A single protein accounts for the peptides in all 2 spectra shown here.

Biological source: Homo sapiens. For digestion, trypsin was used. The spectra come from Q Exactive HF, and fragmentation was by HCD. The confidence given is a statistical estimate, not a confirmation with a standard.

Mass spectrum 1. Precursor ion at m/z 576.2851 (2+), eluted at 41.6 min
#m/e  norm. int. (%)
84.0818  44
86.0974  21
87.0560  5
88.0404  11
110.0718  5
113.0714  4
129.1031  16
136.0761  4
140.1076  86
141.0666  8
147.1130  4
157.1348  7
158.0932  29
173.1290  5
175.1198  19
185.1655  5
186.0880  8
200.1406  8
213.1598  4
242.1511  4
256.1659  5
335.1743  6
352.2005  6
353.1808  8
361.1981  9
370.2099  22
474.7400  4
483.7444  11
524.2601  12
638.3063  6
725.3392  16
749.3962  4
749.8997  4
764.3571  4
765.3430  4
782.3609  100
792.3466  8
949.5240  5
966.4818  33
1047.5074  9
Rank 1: NAK[Propionyl]GSNYWR [0.90]
Fragment ions:
175.1198 → y1
361.1981 → y2
524.2601 → y3
638.3063 → y4
725.3392 → y5
782.3609 → y6
966.4818 → y7
483.7444 → y7^2+
186.0880 → b2
370.2099 → b3
764.3571 → y6-18
474.7400 → y7-18^2+
352.2005 → b3-18
353.1808 → b3-17
87.0560 → a1
158.0932 → a2
242.1511 → int(K[Propionyl]G)
256.1659 → int(AK[Propionyl])
136.0761 → imm(Y)

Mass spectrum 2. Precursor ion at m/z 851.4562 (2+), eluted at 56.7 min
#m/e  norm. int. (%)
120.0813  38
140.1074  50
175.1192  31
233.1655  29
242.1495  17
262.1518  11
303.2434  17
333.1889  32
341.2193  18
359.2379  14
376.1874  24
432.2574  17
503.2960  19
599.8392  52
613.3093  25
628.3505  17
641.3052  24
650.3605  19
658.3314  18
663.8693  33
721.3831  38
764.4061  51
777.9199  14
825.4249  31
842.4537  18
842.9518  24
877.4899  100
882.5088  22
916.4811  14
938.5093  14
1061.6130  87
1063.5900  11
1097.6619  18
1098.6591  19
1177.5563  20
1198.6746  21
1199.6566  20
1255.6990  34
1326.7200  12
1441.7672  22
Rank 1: FLDAGHK[Propionyl]LNFAVASR [0.90]
Fragment ions:
175.1192 → y1
262.1518 → y2
333.1889 → y3
432.2574 → y4
503.2960 → y5
650.3605 → y6
764.4061 → y7
877.4899 → y8
1061.6130 → y9
1198.6746 → y10
599.8392 → y10^2+
1255.6990 → y11
628.3505 → y11^2+
1326.7200 → y12
663.8693 → y12^2+
1441.7672 → y13
721.3831 → y13^2+
777.9199 → y14^2+
376.1874 → b3
641.3052 → b6
825.4249 → b7
938.5093 → b8
233.1655 → a2
613.3093 → a6
842.4537 → parent-18^2+
842.9518 → parent-17^2+
242.1495 → int(AVA)
120.0813 → imm(F)

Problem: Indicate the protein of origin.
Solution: Protein disulfide-isomerase A3 (PDIA3, P30101).

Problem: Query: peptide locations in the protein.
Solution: NAKGSNYWR (272-280), FLDAGHKLNFAVASR (290-304).

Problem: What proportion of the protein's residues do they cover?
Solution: Coverage 5% (24/505 residues).